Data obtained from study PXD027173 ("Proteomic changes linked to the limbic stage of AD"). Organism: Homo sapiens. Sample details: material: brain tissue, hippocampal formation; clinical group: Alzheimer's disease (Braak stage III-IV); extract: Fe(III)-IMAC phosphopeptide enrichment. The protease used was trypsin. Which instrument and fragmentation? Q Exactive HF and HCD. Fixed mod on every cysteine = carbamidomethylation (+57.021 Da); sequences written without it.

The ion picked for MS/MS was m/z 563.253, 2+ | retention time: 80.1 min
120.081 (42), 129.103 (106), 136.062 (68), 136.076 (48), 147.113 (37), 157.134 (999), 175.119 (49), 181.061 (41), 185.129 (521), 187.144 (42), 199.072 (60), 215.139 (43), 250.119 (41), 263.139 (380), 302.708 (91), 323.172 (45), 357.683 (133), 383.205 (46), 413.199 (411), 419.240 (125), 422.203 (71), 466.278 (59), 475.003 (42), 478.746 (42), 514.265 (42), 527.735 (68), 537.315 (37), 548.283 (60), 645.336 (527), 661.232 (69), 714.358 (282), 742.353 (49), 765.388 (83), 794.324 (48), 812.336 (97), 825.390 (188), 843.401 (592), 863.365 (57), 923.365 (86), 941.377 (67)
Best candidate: ALES[Phospho]PERPF - very high, 99%
Chemical formula: C47H73N12O18P; Calculated mass: 1124.4903 Da; Cleavages seen: 7 of 8; Taxon: Homo sapiens; Measured neutral mass: 1124.491 Da
Marked peaks: y2 (263.139) | y3 (419.240) | y4 (548.283) | y5 (645.336) | y5(2+) (323.172) | y6 (812.336) | y7 (941.377) | y8(2+) (527.735) | b2 (185.129) | b7 (863.365) | y6-H3PO4 (714.358) | y6-H2O (794.324) | y6-H3PO4(2+) (357.683) | y7-H3PO4 (843.401) | y7-H2O (923.365) | y7-H3PO4(2+) (422.203) | y8-H3PO4(2+) (478.746) | b7-H3PO4 (765.388) | a2 (157.134) | precursor-H3PO4(2+) (514.265) | int(PER) (383.205) | imm(F) (120.081)